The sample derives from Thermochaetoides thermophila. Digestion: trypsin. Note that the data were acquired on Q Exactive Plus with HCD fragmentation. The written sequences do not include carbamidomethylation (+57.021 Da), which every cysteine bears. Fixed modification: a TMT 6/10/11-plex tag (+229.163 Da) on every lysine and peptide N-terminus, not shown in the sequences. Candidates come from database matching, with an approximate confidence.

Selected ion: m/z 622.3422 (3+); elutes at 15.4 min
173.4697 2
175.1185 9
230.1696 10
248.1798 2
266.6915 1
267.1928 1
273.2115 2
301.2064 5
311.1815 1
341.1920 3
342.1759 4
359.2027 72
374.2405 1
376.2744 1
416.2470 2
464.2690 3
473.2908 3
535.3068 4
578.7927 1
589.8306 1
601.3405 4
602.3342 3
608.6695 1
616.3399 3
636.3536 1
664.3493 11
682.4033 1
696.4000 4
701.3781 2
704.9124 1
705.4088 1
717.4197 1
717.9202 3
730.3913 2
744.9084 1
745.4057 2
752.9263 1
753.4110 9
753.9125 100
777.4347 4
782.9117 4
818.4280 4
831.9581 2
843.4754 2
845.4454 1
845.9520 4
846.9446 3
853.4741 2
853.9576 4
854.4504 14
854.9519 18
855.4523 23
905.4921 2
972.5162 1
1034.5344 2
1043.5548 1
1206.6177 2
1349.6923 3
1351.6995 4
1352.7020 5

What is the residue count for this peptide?
The peptide is 12 residues long.

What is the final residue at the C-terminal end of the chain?
Residue: arginine (R).

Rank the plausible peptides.
AYAELQEKDPSR
Estimated confidence: 99%

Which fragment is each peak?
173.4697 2 unknown
175.1185 9 y1
230.1696 10 intact tag
248.1798 2 unknown
266.6915 1 unknown
267.1928 1 unknown
273.2115 2 a1
301.2064 5 b1
311.1815 1 unknown
341.1920 3 y3-H2O
342.1759 4 y3-NH3
359.2027 72 y3
374.2405 1 unknown
376.2744 1 unknown
416.2470 2 y5++
464.2690 3 b2
473.2908 3 int KD
535.3068 4 b3
578.7927 1 unknown
589.8306 1 unknown
601.3405 4 y8++
602.3342 3 int EKD
608.6695 1 unknown
616.3399 3 precursor-H2O+++
636.3536 1 a4
664.3493 11 b4
682.4033 1 unknown
696.4000 4 b8++
701.3781 2 y10++
704.9124 1 unknown
705.4088 1 unknown
717.4197 1 unknown
717.9202 3 unknown
730.3913 2 int QEKD
744.9084 1 b9-H2O++
745.4057 2 b9-NH3++
752.9263 1 unknown
753.4110 9 unknown
753.9125 100 b9++
777.4347 4 b5
782.9117 4 y11++
818.4280 4 unknown
831.9581 2 unknown
843.4754 2 unknown
845.4454 1 unknown
845.9520 4 b11++
846.9446 3 unknown
853.4741 2 unknown
853.9576 4 unknown
854.4504 14 unknown
854.9519 18 unknown
855.4523 23 unknown
905.4921 2 b6
972.5162 1 unknown
1034.5344 2 b7
1043.5548 1 unknown
1206.6177 2 unknown
1349.6923 3 unknown
1351.6995 4 unknown
1352.7020 5 unknown

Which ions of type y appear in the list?
y1, y3, y5, y8, y10 and y11.